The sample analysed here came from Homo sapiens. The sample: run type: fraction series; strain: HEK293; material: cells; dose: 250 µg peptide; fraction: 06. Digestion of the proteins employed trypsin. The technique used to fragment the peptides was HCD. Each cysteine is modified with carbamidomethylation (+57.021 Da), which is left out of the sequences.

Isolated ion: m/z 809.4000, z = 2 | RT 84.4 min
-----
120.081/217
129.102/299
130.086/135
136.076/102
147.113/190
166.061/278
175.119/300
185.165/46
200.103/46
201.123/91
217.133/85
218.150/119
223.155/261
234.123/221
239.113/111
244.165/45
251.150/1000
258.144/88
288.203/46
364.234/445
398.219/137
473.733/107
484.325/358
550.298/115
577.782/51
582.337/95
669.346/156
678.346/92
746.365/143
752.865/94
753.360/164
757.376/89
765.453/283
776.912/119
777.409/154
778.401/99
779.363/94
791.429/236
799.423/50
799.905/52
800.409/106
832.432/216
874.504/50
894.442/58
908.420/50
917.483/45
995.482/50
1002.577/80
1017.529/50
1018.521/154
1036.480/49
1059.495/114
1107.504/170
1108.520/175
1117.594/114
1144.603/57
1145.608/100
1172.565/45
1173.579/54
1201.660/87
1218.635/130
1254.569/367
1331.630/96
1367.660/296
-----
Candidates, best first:
1) IHIFAQQ(+0.98)NDQFQK (moderate)
2) IHIFAQ(+0.98)QNDQFQK (very weak)
3) IHIFAQQN(+0.98)DQFQK (very weak)
Source protein: Elongator complex protein 2 (ELP2, Q6IA86)
Assignments, assuming the first:
-----
120.081/217 = immonium F
129.102/299 = y1-H2O
130.086/135 = y1-NH3
136.076/102 = unknown
147.113/190 = y1
166.061/278 = unknown
175.119/300 = unknown
185.165/46 = unknown
200.103/46 = unknown
201.123/91 = unknown
217.133/85 = unknown
218.150/119 = unknown
223.155/261 = a2
234.123/221 = unknown
239.113/111 = unknown
244.165/45 = unknown
251.150/1000 = b2
258.144/88 = y2-NH3
288.203/46 = unknown
364.234/445 = b3
398.219/137 = internal-HIF
473.733/107 = unknown
484.325/358 = unknown
550.298/115 = y4
577.782/51 = unknown
582.337/95 = b5
669.346/156 = unknown
678.346/92 = unknown
746.365/143 = unknown
752.865/94 = y12^2
753.360/164 = y12^2 iso1
757.376/89 = unknown
765.453/283 = unknown
776.912/119 = unknown
777.409/154 = unknown
778.401/99 = unknown
779.363/94 = y6
791.429/236 = unknown
799.423/50 = unknown
799.905/52 = unknown
800.409/106 = prec-H2O^2
832.432/216 = unknown
874.504/50 = unknown
894.442/58 = unknown
908.420/50 = y7
917.483/45 = unknown
995.482/50 = unknown
1002.577/80 = unknown
1017.529/50 = unknown
1018.521/154 = unknown
1036.480/49 = y8
1059.495/114 = unknown
1107.504/170 = y9
1108.520/175 = unknown
1117.594/114 = unknown
1144.603/57 = unknown
1145.608/100 = unknown
1172.565/45 = unknown
1173.579/54 = unknown
1201.660/87 = unknown
1218.635/130 = unknown
1254.569/367 = y10
1331.630/96 = unknown
1367.660/296 = y11
-----